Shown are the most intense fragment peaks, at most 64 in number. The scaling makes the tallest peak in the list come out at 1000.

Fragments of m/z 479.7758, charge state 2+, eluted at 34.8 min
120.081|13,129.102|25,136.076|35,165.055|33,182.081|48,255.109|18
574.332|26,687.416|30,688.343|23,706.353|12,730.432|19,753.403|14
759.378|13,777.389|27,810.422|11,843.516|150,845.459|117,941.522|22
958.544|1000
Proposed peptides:
- DRITGRAGL | 0.90
Modifications: none
Molecular formula: C39H71N15O13
Error: +1.5 ppm
Intensity explained: 76%
Cleavages seen: 3 of 8
Order not shown by the fragments: T4-L9
Fragment matches: 255.109 = b2-NH3 | 574.332 = y6 | 687.416 = y7 | 753.403 = b7-NH3 | 810.422 = b8-NH3 | 843.516 = y8 | 958.544 = p

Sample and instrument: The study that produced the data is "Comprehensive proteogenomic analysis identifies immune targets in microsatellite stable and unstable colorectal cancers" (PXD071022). The sample was obtained from Homo sapiens. Experimental condition: material: primary tumor tissue (colon); clinical group: colorectal adenocarcinoma; extract: HLA class I peptides (W6/32 immunoprecipitation). Digestion protocol: none (no protease). Instrument: Orbitrap Ascend.